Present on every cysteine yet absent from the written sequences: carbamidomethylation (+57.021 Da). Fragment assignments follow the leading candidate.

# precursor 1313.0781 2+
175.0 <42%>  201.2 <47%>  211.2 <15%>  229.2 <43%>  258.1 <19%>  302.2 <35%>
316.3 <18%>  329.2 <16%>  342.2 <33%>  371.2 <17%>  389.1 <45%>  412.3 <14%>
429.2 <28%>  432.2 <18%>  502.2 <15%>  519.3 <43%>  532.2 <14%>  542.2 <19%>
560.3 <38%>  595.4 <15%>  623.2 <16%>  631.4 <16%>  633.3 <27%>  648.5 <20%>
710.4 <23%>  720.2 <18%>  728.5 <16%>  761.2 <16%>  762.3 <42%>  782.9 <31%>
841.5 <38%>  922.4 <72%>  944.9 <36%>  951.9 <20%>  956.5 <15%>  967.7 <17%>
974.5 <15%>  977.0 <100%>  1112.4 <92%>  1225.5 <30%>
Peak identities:
y1 +R	175.0
y3 +QE	432.2
y4 +S	519.3
y5 +E	648.5
y6 +N	762.3
y7 +C	922.4
y8 +W[+3.9949]	1112.4
y9 +I	1225.5
y12^2+ +PLE	782.9
y16^2+	977.0
b2 +DI	229.2
b3 +L	342.2
b4 +S	429.2
b9	974.5
y4-NH3	502.2
y5-NH3	631.4
b2-H2O	211.2
b9-H2O	956.5
a2	201.2
Rank 1: DILSDEPGM[+15.9949]SPLEIW[+3.9949]CNESQER
Posterior probability: 0.85
Other contenders: other, 0.15
Molecular formula: C108H169N29O43S2 | Monoisotopic mass: 2624.1370 Da | Precursor mass error: +1.8 ppm | Measured neutral mass: 2624.142 Da | Order taken from the database: D1-I2, D5-E6, P7-M9, P11-E13, Q20-E21

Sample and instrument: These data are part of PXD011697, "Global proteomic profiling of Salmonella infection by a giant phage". Recorded for this sample: organism: Salmonella enterica serovar Typhimurium; material: cells; medium: M9CA medium with glucose. Enzymatic digestion was performed using trypsin. Analysis was carried out on Orbitrap Fusion Lumos. Fragments were measured at unit resolution, so match them within 0.5 m/z.